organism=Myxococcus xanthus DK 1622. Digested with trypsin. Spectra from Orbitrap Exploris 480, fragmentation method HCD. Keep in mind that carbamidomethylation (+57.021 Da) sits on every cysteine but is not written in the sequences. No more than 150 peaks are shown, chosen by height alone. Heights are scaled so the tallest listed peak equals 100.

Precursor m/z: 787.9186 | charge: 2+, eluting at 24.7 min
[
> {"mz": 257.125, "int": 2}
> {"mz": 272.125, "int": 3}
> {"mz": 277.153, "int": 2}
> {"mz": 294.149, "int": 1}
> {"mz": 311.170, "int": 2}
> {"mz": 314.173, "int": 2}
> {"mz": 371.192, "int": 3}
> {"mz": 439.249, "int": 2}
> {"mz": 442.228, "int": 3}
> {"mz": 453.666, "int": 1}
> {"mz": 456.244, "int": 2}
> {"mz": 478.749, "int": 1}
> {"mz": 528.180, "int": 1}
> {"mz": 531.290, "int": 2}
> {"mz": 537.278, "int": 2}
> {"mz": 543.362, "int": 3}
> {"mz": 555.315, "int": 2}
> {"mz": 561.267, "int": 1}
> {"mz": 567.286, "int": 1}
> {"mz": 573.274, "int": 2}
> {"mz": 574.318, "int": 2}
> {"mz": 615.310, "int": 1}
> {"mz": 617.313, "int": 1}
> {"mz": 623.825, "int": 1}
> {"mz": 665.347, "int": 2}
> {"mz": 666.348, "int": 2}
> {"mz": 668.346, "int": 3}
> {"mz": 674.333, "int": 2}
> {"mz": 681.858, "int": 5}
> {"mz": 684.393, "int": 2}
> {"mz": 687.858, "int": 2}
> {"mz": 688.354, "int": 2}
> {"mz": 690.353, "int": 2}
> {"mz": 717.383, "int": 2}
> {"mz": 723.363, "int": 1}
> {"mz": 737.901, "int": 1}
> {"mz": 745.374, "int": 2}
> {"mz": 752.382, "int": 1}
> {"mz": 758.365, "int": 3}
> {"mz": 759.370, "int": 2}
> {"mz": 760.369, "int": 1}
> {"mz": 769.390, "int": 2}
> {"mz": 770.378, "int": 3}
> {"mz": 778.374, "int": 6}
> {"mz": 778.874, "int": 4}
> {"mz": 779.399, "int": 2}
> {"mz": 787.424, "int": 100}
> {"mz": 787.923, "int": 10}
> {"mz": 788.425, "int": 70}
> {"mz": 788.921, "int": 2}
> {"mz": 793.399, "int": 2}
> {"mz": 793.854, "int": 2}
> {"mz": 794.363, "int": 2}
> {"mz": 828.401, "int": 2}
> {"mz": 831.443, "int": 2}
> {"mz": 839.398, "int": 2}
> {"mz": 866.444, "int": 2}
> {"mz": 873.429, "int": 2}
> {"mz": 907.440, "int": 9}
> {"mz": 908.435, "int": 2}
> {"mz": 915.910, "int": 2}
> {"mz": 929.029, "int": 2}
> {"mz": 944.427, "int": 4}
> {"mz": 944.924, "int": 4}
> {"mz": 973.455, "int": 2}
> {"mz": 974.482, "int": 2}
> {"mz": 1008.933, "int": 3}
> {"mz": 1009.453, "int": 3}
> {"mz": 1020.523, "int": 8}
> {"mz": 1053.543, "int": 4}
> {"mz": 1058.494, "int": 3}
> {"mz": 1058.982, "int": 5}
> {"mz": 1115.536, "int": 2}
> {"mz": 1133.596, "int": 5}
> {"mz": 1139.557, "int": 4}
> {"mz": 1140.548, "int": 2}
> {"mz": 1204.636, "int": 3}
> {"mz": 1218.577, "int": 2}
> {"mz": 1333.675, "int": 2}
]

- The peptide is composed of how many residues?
  The peptide is 15 residues long.

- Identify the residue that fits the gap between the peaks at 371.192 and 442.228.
  Subtraction gives 71.036, which matches the residue mass of alanine (A) (71.037).

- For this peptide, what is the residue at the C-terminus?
  That is arginine (R).

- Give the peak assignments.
  537.278: y5; 665.347: y6 +Q; 793.399: y7 +Q; 907.440: y8 +N; 1020.523: y9 +L; 1133.596: y10 +L; 1204.636: y11 +A; 1333.675: y12 +E; 371.192: b4; 442.228: b5 +A; 555.315: b6 +L; 779.399: precursor-NH3++; 787.923: precursor++; 272.125: int. AEA; 314.173: int. EAL

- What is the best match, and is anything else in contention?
  AVAEALLNQQSGFAR
Probability: 0.99
Runners-up: n/a

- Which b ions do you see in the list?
  b4, b5 and b6.

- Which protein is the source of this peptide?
  Glycosyl transferase, group 2 (MXAN_5740, Q1D0E6), residues 395 to 409.

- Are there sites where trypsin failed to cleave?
  Missed cleavages: none.

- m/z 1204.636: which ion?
  At m/z 1204.636 the ion is y11, which denotes the last 11 residues (ALLNQQSGFAR), charge 1+.